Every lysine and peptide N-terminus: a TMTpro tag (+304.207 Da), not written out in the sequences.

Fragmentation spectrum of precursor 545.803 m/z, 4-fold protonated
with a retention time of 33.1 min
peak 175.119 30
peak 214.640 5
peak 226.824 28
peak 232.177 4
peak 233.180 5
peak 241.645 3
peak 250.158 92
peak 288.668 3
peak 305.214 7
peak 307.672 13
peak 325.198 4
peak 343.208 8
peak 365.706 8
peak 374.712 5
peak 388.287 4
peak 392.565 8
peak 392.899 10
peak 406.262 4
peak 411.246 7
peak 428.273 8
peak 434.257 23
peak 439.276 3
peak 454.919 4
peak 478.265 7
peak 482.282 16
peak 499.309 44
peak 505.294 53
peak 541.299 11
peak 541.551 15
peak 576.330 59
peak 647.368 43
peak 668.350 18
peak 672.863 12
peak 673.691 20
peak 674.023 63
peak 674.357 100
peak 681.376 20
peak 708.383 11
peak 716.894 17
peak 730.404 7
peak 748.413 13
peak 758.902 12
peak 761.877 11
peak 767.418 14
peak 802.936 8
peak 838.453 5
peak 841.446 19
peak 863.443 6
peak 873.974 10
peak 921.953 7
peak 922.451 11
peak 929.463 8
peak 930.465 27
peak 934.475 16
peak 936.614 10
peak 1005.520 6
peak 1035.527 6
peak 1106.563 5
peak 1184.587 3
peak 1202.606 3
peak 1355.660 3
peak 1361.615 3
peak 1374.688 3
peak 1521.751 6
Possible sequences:
1. EAAATAGEKEDAPRR (confidence 0.99)
Formula: C79[13C]14H156N24[15N]4O31
Theoretical neutral mass: 2179.1842 Da
Cleavages seen: 11 of 14
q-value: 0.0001
Marked peaks:
ion	m/z
y1	175.119
y3++	214.640
y4-NH3++	241.645
y4++	250.158
cleaved tag	305.214
y5++	307.672
int APR	325.198
y7+++	392.565
y7+++ isotope	392.899
a1	406.262
y3-NH3	411.246
y3	428.273
b1	434.257
y10+++	478.265
y4-NH3	482.282
y4	499.309
b2	505.294
precursor-H2O++++	541.299
precursor-NH3++++	541.551
b3	576.330
b4	647.368
y9-NH3++	672.863
y9++	681.376
y10-NH3++	708.383
y10++	716.894
b5-H2O	730.404
b5	748.413
y11-NH3++	758.902
y11++	767.418
y12++	802.936
y13++	838.453
b11++	841.446
y14++	873.974
b8	1005.520

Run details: Enzymatic digestion was performed using trypsin. Mass spectrometer: Orbitrap Fusion Lumos.